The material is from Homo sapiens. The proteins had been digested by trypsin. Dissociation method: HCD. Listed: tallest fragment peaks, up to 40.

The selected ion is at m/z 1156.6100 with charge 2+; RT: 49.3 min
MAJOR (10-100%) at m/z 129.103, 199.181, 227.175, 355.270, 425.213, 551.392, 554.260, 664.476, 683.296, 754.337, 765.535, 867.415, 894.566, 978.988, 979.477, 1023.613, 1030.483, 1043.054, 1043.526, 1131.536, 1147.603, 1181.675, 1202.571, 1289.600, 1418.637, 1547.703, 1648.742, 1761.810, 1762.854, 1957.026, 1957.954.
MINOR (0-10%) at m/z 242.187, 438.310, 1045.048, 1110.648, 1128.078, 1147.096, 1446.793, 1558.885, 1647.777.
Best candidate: IIKPVLTQ[+0.9840]ESATYIAEEYSR, probability 0.99
Chemical formula: C104H166N24O35
Theoretical neutral mass: 2311.1947 Da
Error: +4.6 ppm
Intensity explained: 79%
From protein: DNA replication licensing factor MCM3 (MCM3, P25205)
Protein's organism: Homo sapiens
Residues whose order the peaks leave open: P4-V5, Y18-R20
What each peak is:
a2 199.181
b2 227.175
internal-IK 242.187
b3 355.270
y3 425.213
internal-IKPV 438.310
b5 551.392
y4 554.260
b6 664.476
y5 683.296
y6 754.337
b7 765.535
y7 867.415
b8 894.566
y17^2 979.477
b9 1023.613
y8 1030.483
y18^2 1043.526
b10 1110.648
y9 1131.536
parent-H2O^2 1147.603
b11 1181.675
y10 1202.571
y11 1289.600
y12 1418.637
y13 1547.703
b14 1558.885
y14 1648.742
y15 1761.810
y17 1957.954